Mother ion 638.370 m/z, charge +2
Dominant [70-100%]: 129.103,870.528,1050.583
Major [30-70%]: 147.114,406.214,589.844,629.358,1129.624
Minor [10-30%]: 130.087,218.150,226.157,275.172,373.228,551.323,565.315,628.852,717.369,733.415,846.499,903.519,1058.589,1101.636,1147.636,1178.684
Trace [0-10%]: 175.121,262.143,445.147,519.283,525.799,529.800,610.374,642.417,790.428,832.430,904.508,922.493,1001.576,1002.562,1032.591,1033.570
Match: PKFIRIDMGAK (confidence 0.99)
Modified residues: none
Matched intensity: 82%
Bonds covered: 9 of 10
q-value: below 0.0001
Protein match: Aldehyde ferredoxin oxidoreductase (C3Y92_00790, A0A4V0YQC8)
Order taken from the database: I6-D7
Fragment annotation:
- y1-H2O, 129.103
- b7, 870.528
- y9, 1050.583
- y4, 406.214
- y1, 147.114
- b10, 1129.624
- parent-H2O^2+, 629.358
- y10^2+, 589.844
- y1-NH3, 130.087
- b2, 226.157
- b10^2+, 565.315
- y10, 1178.684
- a10, 1101.636
- y8, 903.519
- b9, 1058.589
- y3, 275.172
- y2, 218.150
- b3, 373.228
- y9-H2O, 1032.591
- y9-NH3, 1033.570
- b8, 1001.576
- y9^2+, 525.799
- y7, 790.428
- b9^2+, 529.800
- b5, 642.417

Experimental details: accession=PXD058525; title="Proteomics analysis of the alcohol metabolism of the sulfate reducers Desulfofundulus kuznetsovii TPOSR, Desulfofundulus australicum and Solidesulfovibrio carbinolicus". Sample conditions: material: cells; genotype: wild type; treatment: electron donor: ethanol; dose: 20 mM; medium: sulfate basal medium with cobalt and vitamin B12; time: mid-exponential phase. Digested with trypsin. Instrument and fragmentation method: Orbitrap Exploris 480, HCD.